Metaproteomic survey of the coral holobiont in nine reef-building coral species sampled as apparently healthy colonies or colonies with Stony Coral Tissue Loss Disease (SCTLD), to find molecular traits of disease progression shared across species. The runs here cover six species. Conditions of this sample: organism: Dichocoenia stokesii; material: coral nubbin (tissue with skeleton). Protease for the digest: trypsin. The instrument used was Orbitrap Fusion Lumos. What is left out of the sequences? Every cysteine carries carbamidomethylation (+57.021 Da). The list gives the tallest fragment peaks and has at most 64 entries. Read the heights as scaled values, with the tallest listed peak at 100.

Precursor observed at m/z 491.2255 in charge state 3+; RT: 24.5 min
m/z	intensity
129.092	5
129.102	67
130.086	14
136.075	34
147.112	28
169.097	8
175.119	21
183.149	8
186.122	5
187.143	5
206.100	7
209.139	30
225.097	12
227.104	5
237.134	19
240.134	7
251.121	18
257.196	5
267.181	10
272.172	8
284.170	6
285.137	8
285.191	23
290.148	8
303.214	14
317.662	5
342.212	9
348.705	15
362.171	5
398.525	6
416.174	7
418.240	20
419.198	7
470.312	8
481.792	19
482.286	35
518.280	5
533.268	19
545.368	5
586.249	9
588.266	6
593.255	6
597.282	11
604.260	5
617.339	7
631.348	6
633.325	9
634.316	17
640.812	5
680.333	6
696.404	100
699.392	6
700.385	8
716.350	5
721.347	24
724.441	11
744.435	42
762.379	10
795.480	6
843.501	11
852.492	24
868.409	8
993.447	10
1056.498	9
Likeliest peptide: MFHSTFSTDDRK
Reliability: 0.99
Explained intensity: 31%; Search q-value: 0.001; Precursor neutral mass: 1470.655 Da; Residues whose order the peaks leave open: M1-F2, S4-T5
Annotated peaks: y1 = 147.112 | y2 = 303.214 | y3 = 418.240 | y4 = 533.268 | y5 = 634.316 | y5++ = 317.662 | y6 = 721.347 | y7 = 868.409 | y9 = 1056.498 | y10++ = 597.282 | y10+++ = 398.525 | b3 = 416.174 | b5 = 604.260 | y1-H2O = 129.102 | y1-NH3 = 130.086 | b5-H2O = 586.249 | a2 = 251.121